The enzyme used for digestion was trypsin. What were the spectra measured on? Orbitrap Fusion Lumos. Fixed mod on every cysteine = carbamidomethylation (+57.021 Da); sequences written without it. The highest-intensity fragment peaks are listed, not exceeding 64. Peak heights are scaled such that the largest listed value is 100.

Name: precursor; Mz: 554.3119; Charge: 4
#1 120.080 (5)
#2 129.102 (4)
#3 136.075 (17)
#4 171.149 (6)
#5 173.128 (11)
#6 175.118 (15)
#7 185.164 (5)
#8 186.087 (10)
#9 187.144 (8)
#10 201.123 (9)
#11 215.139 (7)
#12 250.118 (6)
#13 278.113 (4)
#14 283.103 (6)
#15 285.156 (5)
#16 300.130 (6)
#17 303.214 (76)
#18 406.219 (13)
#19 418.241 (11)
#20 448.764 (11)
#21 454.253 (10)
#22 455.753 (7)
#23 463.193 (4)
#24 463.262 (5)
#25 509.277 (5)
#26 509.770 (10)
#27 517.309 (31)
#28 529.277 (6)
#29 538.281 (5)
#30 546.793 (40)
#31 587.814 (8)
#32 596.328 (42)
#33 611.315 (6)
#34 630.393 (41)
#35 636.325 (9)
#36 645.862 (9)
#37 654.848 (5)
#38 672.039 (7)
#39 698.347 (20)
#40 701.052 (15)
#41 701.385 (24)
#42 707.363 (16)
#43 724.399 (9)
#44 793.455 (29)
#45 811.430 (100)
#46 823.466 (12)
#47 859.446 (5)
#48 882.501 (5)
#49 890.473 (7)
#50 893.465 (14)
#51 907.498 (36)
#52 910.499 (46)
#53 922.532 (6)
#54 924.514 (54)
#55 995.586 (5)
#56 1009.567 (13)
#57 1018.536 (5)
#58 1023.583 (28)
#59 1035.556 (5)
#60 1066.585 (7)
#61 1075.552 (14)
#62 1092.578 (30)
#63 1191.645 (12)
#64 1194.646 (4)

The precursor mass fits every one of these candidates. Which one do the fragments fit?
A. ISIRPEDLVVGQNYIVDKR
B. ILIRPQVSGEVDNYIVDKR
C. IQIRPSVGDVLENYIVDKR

Answer: A

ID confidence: 0.99
Peak assignments:
| m/z | ion |
|---|---|
| 175.118 | y1 |
| 303.214 | y2 |
| 418.241 | y3 |
| 517.309 | y4 |
| 630.393 | y5 |
| 793.455 | y6 |
| 907.498 | y7 |
| 454.253 | y7++ |
| 1035.556 | y8 |
| 1092.578 | y9 |
| 546.793 | y9++ |
| 1191.645 | y10 |
| 596.328 | y10++ |
| 645.862 | y11++ |
| 672.039 | y17+++ |
| 701.052 | y18+++ |
| 201.123 | b2 |
| 811.430 | b7 |
| 406.219 | b7++ |
| 924.514 | b8 |
| 1023.583 | b9 |
| 890.473 | y7-NH3 |
| 1018.536 | y8-NH3 |
| 509.277 | y8-H2O++ |
| 509.770 | y8-NH3++ |
| 1075.552 | y9-NH3 |
| 538.281 | y9-NH3++ |
| 587.814 | y10-NH3++ |
| 173.128 | a2 |
| 995.586 | a9 |
| 186.087 | int GQ |
| 250.118 | int NY-CO |
| 278.113 | int NY |
| 285.156 | int VGQ |
| 300.130 | int GQN |
| 463.193 | int GQNY |
| 136.075 | immonium Y |
| 701.385 | y18+++ isotope |